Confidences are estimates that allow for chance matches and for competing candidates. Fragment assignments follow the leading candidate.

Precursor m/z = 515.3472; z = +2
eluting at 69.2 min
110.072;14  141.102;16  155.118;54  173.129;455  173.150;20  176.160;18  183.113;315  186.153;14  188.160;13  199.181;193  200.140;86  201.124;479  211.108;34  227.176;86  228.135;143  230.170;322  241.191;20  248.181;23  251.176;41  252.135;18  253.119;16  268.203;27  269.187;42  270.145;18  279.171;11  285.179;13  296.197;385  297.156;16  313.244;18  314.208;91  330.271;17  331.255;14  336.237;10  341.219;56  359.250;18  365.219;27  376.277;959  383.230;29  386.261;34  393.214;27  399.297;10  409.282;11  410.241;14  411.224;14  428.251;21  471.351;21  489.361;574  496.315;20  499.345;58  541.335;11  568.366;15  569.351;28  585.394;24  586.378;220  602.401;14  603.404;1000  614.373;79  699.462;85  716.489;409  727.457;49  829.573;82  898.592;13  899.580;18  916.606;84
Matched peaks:
y1 +K[TMT6plex] 376.277
y2 +L 489.361
y3 +N 603.404
y4 +L 716.489
y5 +L 829.573
y6 +S 916.606
b2 +IS 201.124
b3 +L 314.208
b5 +LN 541.335
y1-NH3 359.250
y2-H2O 471.351
y3-H2O 585.394
y3-NH3 586.378
y4-NH3 699.462
y6-H2O 898.592
y6-NH3 899.580
b2-H2O 183.113
b3-H2O 296.197
b4-H2O 409.282
a2 173.129
internal LL-CO 199.181
internal LN-CO 200.140
internal LL 227.176
internal LN 228.135
internal LLN 341.219
internal SLLN 428.251
tag ion 230.170
Best hit: ISLLNLK[TMT6plex] (confidence 0.90); ISILNLK[TMT6plex] (confidence 0.05)
Leucine and isoleucine cannot be told apart here.
Chemical formula: C45[13C]4H89N10[15N]O12; Theoretical neutral mass: 1028.6797 Da; Share of listed intensity explained: 87%; Backbone bonds with an ion: 6 of 6

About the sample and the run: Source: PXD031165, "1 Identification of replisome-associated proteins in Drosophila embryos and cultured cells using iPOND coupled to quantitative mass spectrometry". The specimen is from Drosophila melanogaster. Sample conditions: extract: iPOND streptavidin pull-down of EdU-labelled nascent chromatin; multiplexed conditions: EdU pulse and thymidine chase replicates. The digesting enzyme was trypsin. Fragmentation | HCD.